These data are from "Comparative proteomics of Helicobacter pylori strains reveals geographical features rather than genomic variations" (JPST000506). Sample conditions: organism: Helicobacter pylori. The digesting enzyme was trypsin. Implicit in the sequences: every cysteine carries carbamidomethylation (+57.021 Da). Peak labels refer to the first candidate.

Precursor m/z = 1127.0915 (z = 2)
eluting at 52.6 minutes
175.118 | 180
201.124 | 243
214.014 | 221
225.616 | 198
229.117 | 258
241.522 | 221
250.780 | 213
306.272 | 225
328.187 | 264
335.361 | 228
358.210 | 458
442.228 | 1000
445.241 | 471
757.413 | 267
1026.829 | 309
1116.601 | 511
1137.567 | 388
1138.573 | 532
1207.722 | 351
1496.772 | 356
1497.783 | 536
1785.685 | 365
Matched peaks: 358.210 [y3]; 445.241 [y4]; 757.413 [y7]; 1116.601 [y10]; 229.117 [b2]; 328.187 [b3]; 442.228 [b4]; 1137.567 [b11]; 1496.772 [b14]; 201.124 [a2]; 1138.573 [b11 13C]; 1497.783 [b14 13C]
Likeliest peptide: DIVNIMASHGVPYVAQLSPNK
Confidence: strong, 90%
PTMs: none; Calculated monoisotopic mass: 2252.1623 Da; Precursor error: +2.7 ppm; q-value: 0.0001; Neutral mass: 2252.168 Da